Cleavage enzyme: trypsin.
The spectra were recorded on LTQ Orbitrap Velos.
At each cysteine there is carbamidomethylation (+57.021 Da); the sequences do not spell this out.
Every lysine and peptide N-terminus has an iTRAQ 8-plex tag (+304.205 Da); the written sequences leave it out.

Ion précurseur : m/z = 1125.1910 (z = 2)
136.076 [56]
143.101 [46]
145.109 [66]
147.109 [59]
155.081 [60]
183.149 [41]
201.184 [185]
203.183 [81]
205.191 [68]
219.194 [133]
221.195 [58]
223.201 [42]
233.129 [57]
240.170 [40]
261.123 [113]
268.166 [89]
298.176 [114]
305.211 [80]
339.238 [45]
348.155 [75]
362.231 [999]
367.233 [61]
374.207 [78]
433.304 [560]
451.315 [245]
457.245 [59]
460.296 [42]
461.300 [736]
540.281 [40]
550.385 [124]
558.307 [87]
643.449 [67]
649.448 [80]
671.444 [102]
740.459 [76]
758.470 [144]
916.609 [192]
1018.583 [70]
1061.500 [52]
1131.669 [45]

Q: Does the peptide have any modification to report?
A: No, there is none to report.

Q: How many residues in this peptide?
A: Its length is 16 residues.

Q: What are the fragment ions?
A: y_1+ 451.315; y_2+ 550.385; y_3+ 649.448; y_6+ 916.609; b_1+ 362.231; b_2+ 461.300; b_4+ 671.444; b_5+ 758.470; b_7+ 1018.583; b_8+ 1131.669; b_5-H2O+ 740.459; a_2+ 433.304; int. PG 155.081; int. PY-CO 233.129; int. PY 261.123; int. PGI 268.166; int. PIS 298.176; int. SPY 348.155; int. PGIV 367.233; int. PYL 374.207; Imm-Y 136.076; cleaved tag 305.211

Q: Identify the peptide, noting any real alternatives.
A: GVPISPYLTTPGIVVK
Confidence: 0.99

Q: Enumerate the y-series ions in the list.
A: y1, y2, y3 and y6.